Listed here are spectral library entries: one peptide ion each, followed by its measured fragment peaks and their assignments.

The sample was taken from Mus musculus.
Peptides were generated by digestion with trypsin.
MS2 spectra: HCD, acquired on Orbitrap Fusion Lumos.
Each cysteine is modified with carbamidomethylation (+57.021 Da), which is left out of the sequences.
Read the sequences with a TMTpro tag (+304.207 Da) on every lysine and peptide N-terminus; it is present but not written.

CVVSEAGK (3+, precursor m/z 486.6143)
(102.0550; 155) "imm(E)"
(110.0713; 65)
(120.0807; 67)
(136.0755; 90)
(159.0915; 85)
(169.0973; 63)
(173.0923; 44)
(175.1188; 71)
(178.2619; 241)
(183.0765; 39)
(187.0864; 63)
(189.0870; 87) "internal-SE-CO"
(199.0716; 77) "internal-SE-H2O"
(217.0820; 165) "internal-SE"
(230.1707; 130)
(233.1258; 47)
(260.1396; 154)
(268.6627; 116)
(282.6607; 70)
(288.1348; 90)
(305.2146; 146) "whole tag"
(308.1928; 48)
(322.2413; 55)
(323.2261; 45)
(332.1953; 39)
(366.7058; 57)
(374.2365; 72)
(375.7117; 83)
(388.2878; 82)
(400.9013; 38)
(406.2617; 44)
(411.2459; 38)
(437.2500; 49) "a1"
(451.3206; 380) "y1"
(465.2454; 763) "b1"
(473.3047; 62)
(475.3203; 49)
(497.2596; 37)
(508.3419; 916) "y2"
(522.3574; 95)
(532.3398; 44)
(535.3071; 86)
(536.3195; 182) "a2"
(563.3143; 65)
(564.3143; 999) "b2"
(579.3794; 434) "y3"
(610.3418; 51)
(635.3868; 38) "a3"
(637.3425; 98)
(649.3665; 45)
(649.8660; 82)
(650.8731; 97)
(651.8686; 63)
(654.3694; 88)
(662.3704; 73)
(663.3836; 284) "b3"
(685.4231; 171)
(690.4125; 124) "y4-H2O"
(708.4218; 65) "y4"
(721.3774; 48)
(732.4042; 210) "b4-H2O"
(750.4117; 157) "b4"
(795.4554; 199) "y5"
(879.4604; 68) "b5"
ID confidence: 99%

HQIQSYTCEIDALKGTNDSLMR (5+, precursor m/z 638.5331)
(102.0551; 182) "imm(E)"
(110.0715; 521) "imm(H)"
(136.0759; 255) "imm(Y)"
(155.0929; 205)
(175.1192; 310) "y1"
(197.1286; 135)
(199.0717; 124)
(230.1707; 173)
(249.0988; 246)
(266.1253; 660)
(289.1332; 123) "y2-NH3"
(290.0809; 167) "internal-CE"
(305.2149; 659) "whole tag"
(306.1600; 135) "y2"
(323.2256; 999)
(361.1989; 174)
(379.2096; 211)
(388.2125; 116)
(388.2885; 679)
(419.2446; 115) "y3"
(449.7577; 205) "b5++"
(451.3206; 155)
(461.3052; 189)
(490.3321; 97) "internal-KG"
(506.2765; 769) "y4"
(531.2897; 262) "b6++"
(572.8085; 354) "b7-H2O++"
(576.2906; 188)
(581.8137; 451) "b7++"
(616.3246; 308)
(621.3047; 226) "y5"
(653.3231; 102)
(654.3621; 128) "y9-H2O++"
(654.8579; 151) "y9-H2O++ M+1"
(661.8298; 362) "b8++"
(663.3647; 670) "y9++"
(680.8463; 112)
(681.3450; 113)
(712.3529; 199)
(718.3279; 98)
(719.9057; 243) "y10++"
(726.3508; 925) "b9++"
(726.8524; 984) "b9++ M+1"
(732.4615; 129) "internal-DALK"
(735.3469; 417) "y6"
(755.4244; 351) "y11++"
(755.9260; 357) "y11++ M+1"
(803.9319; 107) "y12-H2O++"
(804.4320; 193) "y12-NH3++"
(812.9384; 648) "y12++"
(813.4395; 761) "y12++ M+1"
(836.3943; 141) "y7"
(840.4066; 452) "b11++"
(840.9077; 513) "b11++ M+1"
(875.4033; 110) "y8-H2O"
(875.9248; 171) "b12++"
(876.4252; 307) "b12++ M+1"
(893.4150; 639) "y8"
(1168.5958; 105)
(1169.5970; 152)
(1186.5770; 121)
(1353.7200; 97)
(1467.7452; 108)
(1468.7463; 162)
ID confidence: 99%

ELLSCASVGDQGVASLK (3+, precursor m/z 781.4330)
(101.0708; 71) "imm(Q)"
(110.0712; 70)
(120.0808; 164)
(136.0757; 85)
(173.0565; 68) "internal-GD"
(175.1189; 121)
(178.0528; 65)
(178.2551; 466)
(178.2651; 839)
(185.1647; 167)
(210.0251; 125)
(213.1596; 258)
(216.0979; 65) "internal-DQ-CO"
(230.1701; 144)
(232.1771; 74)
(244.0935; 89) "internal-DQ"
(282.0360; 68)
(301.0962; 110)
(301.1141; 117) "internal-GDQ"
(305.2147; 157) "whole tag"
(330.7171; 106)
(358.1366; 166) "internal-GDQG"
(360.2281; 100)
(388.2883; 156)
(399.7403; 92)
(402.2128; 102)
(419.2410; 111)
(434.2564; 174) "b1"
(444.2618; 127)
(451.3199; 923) "y1"
(506.2717; 66)
(524.2740; 90)
(544.2401; 65)
(547.3420; 323) "b2"
(564.4036; 299) "y2"
(573.8138; 74)
(620.4979; 67)
(650.4318; 67)
(651.4372; 497) "y3"
(660.4246; 411) "b3"
(674.3620; 999)
(722.4727; 879) "y4"
(729.4487; 103) "b4-H2O"
(747.4531; 320) "b4"
(761.3823; 323)
(787.4481; 233)
(821.5402; 74) "y5"
(878.5634; 238) "y6"
(907.4891; 145) "b5"
(916.4846; 259)
(978.5250; 339) "b6"
(1044.5470; 144)
(1047.5460; 379) "b7-H2O"
(1065.5582; 255) "b7"
(1131.5803; 379)
(1146.6128; 235) "b8-H2O"
(1164.6215; 128) "b8"
(1202.6179; 306)
(1221.6476; 89) "b9"
(1269.0670; 63)
(1336.6637; 116) "b10"
(1349.6847; 158)
(1406.7267; 99)
(1726.7705; 77)
ID confidence: 99%

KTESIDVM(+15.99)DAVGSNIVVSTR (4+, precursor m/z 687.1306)
(175.1192; 47) "y1"
(178.2554; 19)
(178.2654; 22)
(199.0714; 26)
(217.0644; 21)
(230.1708; 20)
(263.0701; 142) "internal-M(+15.99)D"
(276.1673; 17) "y2"
(334.1072; 32) "internal-M(+15.99)DA"
(346.1725; 20) "y3-NH3"
(359.0289; 17)
(360.0290; 23)
(361.0267; 27)
(362.1385; 67) "internal-DVM(+15.99)"
(363.1990; 78) "y3"
(369.2625; 17) "b1++"
(372.1876; 26) "internal-GSNI"
(432.0882; 20)
(451.3207; 48)
(462.2679; 116) "y4"
(471.2568; 19)
(477.1656; 26) "internal-DVM(+15.99)D"
(484.3080; 101) "b3++"
(488.9563; 18)
(503.3040; 17)
(508.3417; 24)
(510.2903; 34)
(518.8194; 49) "b4-H2O++"
(527.2970; 74)
(527.8239; 160) "b4++"
(541.6481; 28)
(548.9677; 16)
(550.9792; 26)
(561.3361; 210) "y5"
(570.3695; 47)
(575.3605; 32) "b5-H2O++"
(584.3661; 192) "b5++"
(641.3784; 70)
(641.8797; 999) "b6++"
(674.4216; 69) "y6"
(677.4175; 45)
(690.9156; 33)
(691.4142; 477) "b7++"
(732.9333; 20)
(754.8854; 19)
(764.9323; 48) "b8++"
(788.4640; 64) "y7"
(790.4466; 109)
(811.9477; 20)
(822.4455; 234) "b9++"
(825.9640; 45)
(843.9635; 16)
(857.9645; 148) "b10++"
(875.4968; 81) "y8"
(907.4985; 31) "b11++"
(914.5084; 35) "y9-H2O"
(915.4940; 59) "y9-NH3"
(932.5179; 504) "y9"
(1013.5734; 17) "y10-H2O"
(1014.5596; 27) "y10-NH3"
(1031.5865; 183) "y10"
(1102.6204; 25) "y11"
(1127.6362; 21)
(1217.6521; 41) "y12"
ID confidence: 99%

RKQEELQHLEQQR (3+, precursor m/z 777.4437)
(100.0343; 36)
(101.0709; 43) "imm(Q)"
(105.6378; 37)
(106.2294; 29)
(110.0714; 68) "imm(H)"
(114.1978; 35)
(115.5308; 33)
(122.2364; 35)
(136.0754; 43)
(175.1191; 284) "y1"
(178.2591; 659)
(226.1187; 90)
(227.1021; 66)
(258.7064; 57)
(305.2158; 104) "whole tag"
(388.2889; 61)
(391.2250; 52)
(431.2368; 170) "y3"
(527.9612; 163)
(548.3364; 84)
(553.3312; 63)
(553.6622; 89)
(560.2805; 98) "y4"
(575.2364; 55)
(597.3000; 69)
(634.3717; 82)
(637.0573; 55)
(641.9552; 65)
(643.5855; 54)
(673.3651; 93) "y5"
(719.4041; 80)
(745.9329; 61)
(757.7645; 157)
(760.9592; 164) "b7++"
(771.7731; 202) "prec-NH3+++"
(772.1047; 368) "prec-NH3+++ M+1"
(810.4210; 95) "y6"
(827.4333; 57)
(829.9895; 129)
(852.9869; 61)
(951.0536; 72)
(1050.0798; 66)
(1051.0743; 132)
(1051.5737; 187) "y8"
(1065.5933; 66)
(1070.0819; 78)
(1077.0822; 151)
(1077.5851; 283)
(1085.5931; 373)
(1086.0968; 999)
(1100.0994; 77)
(1101.0995; 260)
(1103.6029; 74)
(1396.8107; 82)
(1672.8683; 62)
ID confidence: 99%